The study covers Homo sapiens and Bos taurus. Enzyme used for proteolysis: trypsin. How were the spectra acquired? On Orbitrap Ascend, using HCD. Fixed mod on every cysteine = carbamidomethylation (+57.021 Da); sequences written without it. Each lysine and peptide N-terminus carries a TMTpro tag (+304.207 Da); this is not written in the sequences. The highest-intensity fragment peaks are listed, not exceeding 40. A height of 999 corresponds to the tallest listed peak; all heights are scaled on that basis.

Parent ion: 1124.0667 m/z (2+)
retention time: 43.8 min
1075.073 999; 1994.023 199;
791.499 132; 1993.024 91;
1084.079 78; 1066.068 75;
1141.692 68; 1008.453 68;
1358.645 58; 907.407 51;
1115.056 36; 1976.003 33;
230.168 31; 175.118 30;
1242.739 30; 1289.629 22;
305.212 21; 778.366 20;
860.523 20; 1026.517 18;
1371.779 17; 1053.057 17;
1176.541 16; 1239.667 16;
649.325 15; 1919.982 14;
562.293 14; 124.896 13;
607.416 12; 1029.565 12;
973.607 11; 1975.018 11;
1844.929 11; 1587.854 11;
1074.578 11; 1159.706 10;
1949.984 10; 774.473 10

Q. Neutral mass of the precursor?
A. Using (m/z − 1.00728) × 2, the mass is 2246.119 Da.

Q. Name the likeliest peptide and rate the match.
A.
  PCSEETPAIS(ph)PSKR (prob. 99%)

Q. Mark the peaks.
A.
  175.12 y1
  607.42 y2
  791.50 y4
  1239.67 y8
  562.29 b2
  649.33 b3
  778.37 b4
  907.41 b5
  1008.45 b6
  1176.54 b8
  1289.63 b9
  774.47 y4-NH3
  860.52 y5-H3PO4
  973.61 y6-H3PO4
  1141.69 y8-H3PO4
  1242.74 y9-H3PO4
  1371.78 y10-H3PO4
  1587.85 y12-H3PO4
  1358.65 b10-H3PO4
  1975.02 b13-H3PO4
  1075.07 p-H3PO4++
  1115.06 p-H2O++
  305.21 tag ion

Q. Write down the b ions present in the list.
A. b2, b3, b4, b5, b6, b8 and b9.

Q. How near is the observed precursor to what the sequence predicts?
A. The calculated m/z comes out at 1124.0704, for an error of -3.3 ppm.

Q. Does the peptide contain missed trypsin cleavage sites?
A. 1; cleavage was missed after K13.

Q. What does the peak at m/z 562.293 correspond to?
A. The ion b2 accounts for m/z 562.293: the first 2 residues (PC), charge 1+.